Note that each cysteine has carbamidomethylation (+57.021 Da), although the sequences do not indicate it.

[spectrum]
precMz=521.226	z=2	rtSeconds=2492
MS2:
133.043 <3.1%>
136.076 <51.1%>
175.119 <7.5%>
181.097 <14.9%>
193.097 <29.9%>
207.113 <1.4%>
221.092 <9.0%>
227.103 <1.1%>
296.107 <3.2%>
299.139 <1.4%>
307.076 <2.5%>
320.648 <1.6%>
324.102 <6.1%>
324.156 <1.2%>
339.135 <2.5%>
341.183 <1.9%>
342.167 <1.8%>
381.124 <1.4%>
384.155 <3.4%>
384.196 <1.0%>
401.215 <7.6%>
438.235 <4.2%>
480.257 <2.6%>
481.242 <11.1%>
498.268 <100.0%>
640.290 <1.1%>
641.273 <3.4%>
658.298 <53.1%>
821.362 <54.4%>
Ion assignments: 175.119 y1+, 401.215 y3+, 498.268 y4+, 658.298 y5+, 821.362 y6+, 221.092 b2+, 384.155 b3+, 480.257 y4-H2O+, 481.242 y4-NH3+, 640.290 y5-H2O+, 641.273 y5-NH3+, 320.648 y5-H2O++, 193.097 a2+, 227.103 int(PE), 296.107 int(YC-CO), 324.102 int(YC), 324.156 int(PPE), 133.043 immonium C(cam), 136.076 immonium Y
Interpretation: GYYCPPER, secure, 99%
Mods: only the fixed ones
Theoretical neutral mass: 1040.4386 Da
Share of listed intensity explained: 91%
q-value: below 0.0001
Residues whose order the peaks leave open: G1-Y2, P6-E7

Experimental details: Conditions of this sample: organism: Cuerna striata; material: spermatostyles (pooled from several males); extract: SDS-PAGE gel slice, in-gel tryptic digest; fraction: gel slice 4. Peptides were produced with trypsin as the protease. These spectra were measured on Orbitrap Fusion Lumos.